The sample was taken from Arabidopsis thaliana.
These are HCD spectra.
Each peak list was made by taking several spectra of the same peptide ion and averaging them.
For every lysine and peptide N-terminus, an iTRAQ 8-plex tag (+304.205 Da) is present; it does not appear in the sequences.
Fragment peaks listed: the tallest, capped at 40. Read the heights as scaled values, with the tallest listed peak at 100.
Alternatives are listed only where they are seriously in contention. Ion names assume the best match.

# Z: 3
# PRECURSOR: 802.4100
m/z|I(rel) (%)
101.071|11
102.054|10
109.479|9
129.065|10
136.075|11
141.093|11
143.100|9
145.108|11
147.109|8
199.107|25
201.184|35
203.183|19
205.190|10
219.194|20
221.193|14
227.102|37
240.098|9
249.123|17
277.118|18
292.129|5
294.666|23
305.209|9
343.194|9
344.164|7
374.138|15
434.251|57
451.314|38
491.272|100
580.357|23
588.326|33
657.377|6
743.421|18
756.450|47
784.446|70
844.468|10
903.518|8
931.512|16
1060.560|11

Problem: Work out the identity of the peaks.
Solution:
- 451.314: y(1) +K
- 580.357: y(2) +E
- 743.421: y(3) +Y
- 844.468: y(4) +T
- 434.251: b(1) +E
- 491.272: b(2) +G
- 588.326: b(3) +P
- 784.446: b(5) +PV
- 931.512: b(6) +F
- 1060.560: b(7) +E
- 756.450: a(5)
- 903.518: a(6)
- 199.107: internal PE-CO
- 227.102: internal PE
- 249.123: internal FE-CO
- 277.118: internal FE
- 374.138: internal PEM(+15.99)
- 101.071: Imm-Q
- 102.054: Imm-E
- 136.075: Imm-Y
- 305.209: cleaved tag

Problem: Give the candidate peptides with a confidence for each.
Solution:
* EGPPVFEQPEM(+15.99)TYEK: 0.99

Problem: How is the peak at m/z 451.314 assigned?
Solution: That peak, m/z 451.314, is y(1): the last residue (K), charge 1+.

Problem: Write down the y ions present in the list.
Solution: y1, y2, y3 and y4.